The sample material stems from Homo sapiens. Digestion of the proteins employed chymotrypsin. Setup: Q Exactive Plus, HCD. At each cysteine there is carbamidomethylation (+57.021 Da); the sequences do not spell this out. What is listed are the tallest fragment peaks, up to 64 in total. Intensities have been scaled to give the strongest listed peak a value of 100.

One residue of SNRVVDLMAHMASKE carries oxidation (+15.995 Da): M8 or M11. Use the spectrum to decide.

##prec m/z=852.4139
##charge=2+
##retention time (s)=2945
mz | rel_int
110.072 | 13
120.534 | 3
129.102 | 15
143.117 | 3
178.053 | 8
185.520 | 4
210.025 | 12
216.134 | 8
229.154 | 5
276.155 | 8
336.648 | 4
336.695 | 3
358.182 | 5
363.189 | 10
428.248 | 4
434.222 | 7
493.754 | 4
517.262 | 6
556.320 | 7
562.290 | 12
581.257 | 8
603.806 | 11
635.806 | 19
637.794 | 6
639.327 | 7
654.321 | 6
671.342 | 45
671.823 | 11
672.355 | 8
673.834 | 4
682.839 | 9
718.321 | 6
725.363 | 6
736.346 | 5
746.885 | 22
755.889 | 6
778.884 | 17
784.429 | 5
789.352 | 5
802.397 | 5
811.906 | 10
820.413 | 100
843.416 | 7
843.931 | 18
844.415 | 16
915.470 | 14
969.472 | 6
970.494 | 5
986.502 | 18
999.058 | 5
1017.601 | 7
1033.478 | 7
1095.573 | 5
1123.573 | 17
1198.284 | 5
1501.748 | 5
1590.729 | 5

Fits M11, not M8: b8 at 915.470, b9 at 986.502 and b10 at 1123.573. It sits on M11: SNRVVDLMAHM[+15.9949]ASKE.

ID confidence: 99%
Annotated peaks:
Imm-H 110.07
int. SK 216.13
y2 276.16
b3 358.18
y3 363.19
y4 434.22
b9 2+ 493.75
y5-CH4SO 517.26
b5 556.32
b10 2+ 562.29
y5 581.26
b11 2+ 635.81
b6-NH3 654.32
b6 671.34
y12 2+ 673.83
y6 718.32
b14 2+ 778.88
b7 784.43
y7 789.35
parent-CH4SO 2+ 820.41
parent-H2O 2+ 843.42
b8 915.47
b9-NH3 969.47
b9 986.50
y9 1033.48
a10 1095.57
b10 1123.57